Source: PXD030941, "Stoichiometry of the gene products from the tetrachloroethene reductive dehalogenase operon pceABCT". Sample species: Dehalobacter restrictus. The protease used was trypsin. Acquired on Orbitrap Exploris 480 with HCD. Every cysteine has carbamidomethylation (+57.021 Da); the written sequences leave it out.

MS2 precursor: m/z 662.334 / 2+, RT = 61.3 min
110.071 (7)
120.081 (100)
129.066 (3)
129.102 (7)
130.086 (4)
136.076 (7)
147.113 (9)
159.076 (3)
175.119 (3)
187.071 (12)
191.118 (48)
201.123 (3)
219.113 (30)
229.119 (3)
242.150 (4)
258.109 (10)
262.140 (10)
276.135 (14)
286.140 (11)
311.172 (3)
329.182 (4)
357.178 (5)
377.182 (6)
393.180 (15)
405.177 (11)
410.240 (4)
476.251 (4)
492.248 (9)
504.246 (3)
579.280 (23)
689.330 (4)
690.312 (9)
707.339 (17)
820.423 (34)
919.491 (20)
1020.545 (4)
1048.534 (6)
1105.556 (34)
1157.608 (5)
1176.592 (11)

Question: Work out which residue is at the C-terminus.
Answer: Lysine, i.e. K.

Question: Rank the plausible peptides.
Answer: FAGEVLQSVMDK, 99%

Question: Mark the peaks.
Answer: 120.081 [immonium F], 191.118 [a2], 820.423 [y7], 1105.556 [y10], 219.113 [b2], 579.280 [y5], 919.491 [y8], 707.339 [y6], 393.180 [y3], 276.135 [b3], 187.071 [internal-GE], 286.140 [internal-GEV], 1176.592 [y11], 405.177 [b4], 262.140 [y2], 258.109 [internal-AGE], 690.312 [y6-NH3], 147.113 [y1], 492.248 [y4], 129.102 [y1-H2O], 377.182 [a4], 1048.534 [y9], 357.178 [internal-AGEV], 689.330 [y6-H2O], 242.150 [internal-LQ], 329.182 [internal-LQS], 130.086 [y1-NH3], 476.251 [a5], 129.066 [internal-AG], 229.119 [internal-EV], 159.076 [internal-GE-CO], 201.123 [internal-EV-CO], 311.172 [internal-LQS-H2O], 504.246 [b5]